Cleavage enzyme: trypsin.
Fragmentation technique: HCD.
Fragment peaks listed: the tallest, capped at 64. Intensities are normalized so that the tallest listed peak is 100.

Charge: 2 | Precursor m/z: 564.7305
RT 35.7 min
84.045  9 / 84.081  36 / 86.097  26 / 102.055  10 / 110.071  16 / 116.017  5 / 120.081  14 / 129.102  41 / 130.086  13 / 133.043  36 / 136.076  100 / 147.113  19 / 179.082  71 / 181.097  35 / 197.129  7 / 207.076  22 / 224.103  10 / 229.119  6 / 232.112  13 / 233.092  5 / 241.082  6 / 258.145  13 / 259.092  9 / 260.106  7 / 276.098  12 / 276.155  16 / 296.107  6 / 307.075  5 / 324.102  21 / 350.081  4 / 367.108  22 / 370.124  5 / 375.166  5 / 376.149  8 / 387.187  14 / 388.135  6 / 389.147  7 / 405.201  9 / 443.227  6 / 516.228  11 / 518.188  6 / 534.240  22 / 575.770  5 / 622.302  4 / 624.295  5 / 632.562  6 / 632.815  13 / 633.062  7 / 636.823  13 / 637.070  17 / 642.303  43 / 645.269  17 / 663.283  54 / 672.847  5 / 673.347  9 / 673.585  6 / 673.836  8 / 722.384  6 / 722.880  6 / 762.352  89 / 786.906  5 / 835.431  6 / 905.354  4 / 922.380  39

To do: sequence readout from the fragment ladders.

The neutral mass of the precursor (m/z 564.7305, 2+) is 1127.446 Da.

From the C-terminus, the y series, with water plus one proton (19.018) as its origin:
y1 147.113: +128.095 = K
y2 276.155: +129.042 = E
y3 405.201: +129.046 = E
y4 534.240: +129.039 = E
y5 663.283: +129.043 = E
y6 762.352: +99.069 = V
y7 922.380: +160.028 = C(+57.02)
Last y -> MH+ (whole peptide): 206.07 = Y with the terminal +43.01

The b ladder begins at 1.007 (a proton) and is read from the N-terminus:
b1 207.076: +206.069 = Y with the terminal +43.01
b2 367.108: +160.032 = C(+57.02)

The spectrum is assigned to (carb)-YC(cam)VEEEEK, calculated mass 1127.444 Da.

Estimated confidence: almost certain
Annotation: immonium E-H2O at 84.05, immonium K-NH3 at 84.08, immonium E at 102.06, y1-H2O at 129.10, y1-NH3 at 130.09, immonium C(cam) at 133.04, immonium Y at 136.08, y1 at 147.11, a1 at 179.08, b1 at 207.08, int VE at 229.12, int C(cam)V-CO at 232.11, int EE-H2O at 241.08, y2-H2O at 258.15, int EE at 259.09, int C(cam)V at 260.11, y2 at 276.16, b2 at 367.11, int EEE-H2O at 370.12, y3-H2O at 387.19, int EEE at 388.14, int C(cam)VE at 389.15, y3 at 405.20, y4-H2O at 516.23, int C(cam)VEE at 518.19, y4 at 534.24, y5-H2O at 645.27, y5 at 663.28, y6 at 762.35, y7-NH3 at 905.35, y7 at 922.38